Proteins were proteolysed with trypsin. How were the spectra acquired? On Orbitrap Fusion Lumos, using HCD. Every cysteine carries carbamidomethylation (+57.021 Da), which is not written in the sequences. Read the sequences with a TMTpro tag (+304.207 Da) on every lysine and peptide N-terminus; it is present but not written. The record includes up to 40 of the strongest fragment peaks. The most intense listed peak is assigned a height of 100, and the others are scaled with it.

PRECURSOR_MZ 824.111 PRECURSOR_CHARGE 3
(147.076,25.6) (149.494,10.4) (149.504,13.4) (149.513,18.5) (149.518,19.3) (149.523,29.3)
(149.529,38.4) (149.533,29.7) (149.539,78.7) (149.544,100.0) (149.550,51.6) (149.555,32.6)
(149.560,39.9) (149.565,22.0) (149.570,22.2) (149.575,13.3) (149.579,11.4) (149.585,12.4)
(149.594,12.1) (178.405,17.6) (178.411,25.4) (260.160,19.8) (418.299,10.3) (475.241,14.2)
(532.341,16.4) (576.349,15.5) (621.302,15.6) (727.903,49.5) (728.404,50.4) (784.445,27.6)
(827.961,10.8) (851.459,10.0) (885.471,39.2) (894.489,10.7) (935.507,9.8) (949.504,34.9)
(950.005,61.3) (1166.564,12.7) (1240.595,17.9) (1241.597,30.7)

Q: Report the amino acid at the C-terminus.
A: Glutamine, Q.

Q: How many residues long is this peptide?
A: The peptide has 17 residues.

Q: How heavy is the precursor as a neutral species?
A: Neutral mass = 3 × (m/z − 1.00728) = 2469.311 Da.

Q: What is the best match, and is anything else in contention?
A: KLEGDSTDLSDQIAELQ
Confidence: 0.99

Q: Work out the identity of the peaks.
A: 147.076 is y1; 260.160 is y2; 576.349 is b5++; 727.903 is b8++; 784.445 is b9++; 827.961 is b10++; 885.471 is b11++; 949.504 is b12++; 728.404 is b8++ isotope; 950.005 is b12++ isotope